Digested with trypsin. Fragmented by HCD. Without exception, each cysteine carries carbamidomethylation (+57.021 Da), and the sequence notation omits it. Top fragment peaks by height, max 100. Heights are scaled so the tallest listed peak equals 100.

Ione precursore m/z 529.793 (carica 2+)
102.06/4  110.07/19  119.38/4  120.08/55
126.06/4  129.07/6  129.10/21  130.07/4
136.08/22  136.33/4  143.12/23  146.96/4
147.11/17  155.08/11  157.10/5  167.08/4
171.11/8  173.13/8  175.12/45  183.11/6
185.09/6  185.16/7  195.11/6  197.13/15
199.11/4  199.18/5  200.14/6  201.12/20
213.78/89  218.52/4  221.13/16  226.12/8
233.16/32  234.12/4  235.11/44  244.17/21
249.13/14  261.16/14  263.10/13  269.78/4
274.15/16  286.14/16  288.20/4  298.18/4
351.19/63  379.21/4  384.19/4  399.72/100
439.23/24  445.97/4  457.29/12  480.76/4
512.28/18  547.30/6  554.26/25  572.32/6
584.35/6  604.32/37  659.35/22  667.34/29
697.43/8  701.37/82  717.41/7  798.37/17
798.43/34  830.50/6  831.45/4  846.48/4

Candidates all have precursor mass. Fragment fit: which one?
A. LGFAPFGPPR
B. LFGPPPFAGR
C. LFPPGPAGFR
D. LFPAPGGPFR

C fits best.

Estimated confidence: high, 99%
Peaks accounted for:
mz,ion
399.72,y8^2+
701.37,y7
351.19,y7^2+
120.08,imm F
175.12,y1
604.32,y6
798.43,y8
233.16,a2
512.28,b5
274.15,y5^2+
261.16,b2
155.08,int(PG)
226.12,int(GPA)
547.30,y5
195.11,int(PP)
129.07,int(AG)
379.21,y3